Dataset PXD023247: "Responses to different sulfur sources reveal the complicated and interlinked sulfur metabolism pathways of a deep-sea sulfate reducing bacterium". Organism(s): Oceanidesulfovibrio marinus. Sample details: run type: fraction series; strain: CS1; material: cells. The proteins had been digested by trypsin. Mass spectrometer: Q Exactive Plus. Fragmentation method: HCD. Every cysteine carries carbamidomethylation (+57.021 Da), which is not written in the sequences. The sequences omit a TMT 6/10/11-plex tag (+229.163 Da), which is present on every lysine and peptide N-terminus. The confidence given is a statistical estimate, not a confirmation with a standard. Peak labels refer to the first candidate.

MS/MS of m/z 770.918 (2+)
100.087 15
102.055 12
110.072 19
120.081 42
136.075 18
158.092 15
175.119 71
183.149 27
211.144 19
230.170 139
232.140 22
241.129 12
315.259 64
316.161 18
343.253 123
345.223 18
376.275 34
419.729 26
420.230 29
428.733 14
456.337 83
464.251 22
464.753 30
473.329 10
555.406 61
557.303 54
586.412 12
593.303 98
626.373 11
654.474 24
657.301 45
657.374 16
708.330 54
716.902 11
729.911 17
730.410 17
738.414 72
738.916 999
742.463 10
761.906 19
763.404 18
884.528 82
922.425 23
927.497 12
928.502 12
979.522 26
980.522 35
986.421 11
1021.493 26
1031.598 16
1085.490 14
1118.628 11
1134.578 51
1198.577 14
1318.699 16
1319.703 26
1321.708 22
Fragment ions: y(1) +R (175.119), y(5) (657.301), y(8) +VDD (986.421), y(9) +V (1085.490), y(10) +L (1198.577), b(1) +I (343.253), b(2) +L (456.337), b(3) +V (555.406), b(4) +V (654.474), b(6) +DD (884.528), b(7) +F (1031.598), b(8) +S (1118.628), y(1)-NH3 (158.092), y(5)-CH4SO (593.303), y(6)-CH4SO (708.330), y(8)-CH4SO (922.425), y(9)-CH4SO (1021.493), y(10)-CH4SO (1134.578), a(1) (315.259), prec-CH4SO 2+ (738.916), prec-H2O 2+ (761.906), imm F (120.081), intact tag (230.170)
Peptide call: ILVVDDFSTM(+15.99)R - 99%
Mods: oxidation on M10 | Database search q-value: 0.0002 | Source protein: Response regulator (DQK91_15545, A0A6P1ZEN5) | Precursor neutral mass: 1539.821 Da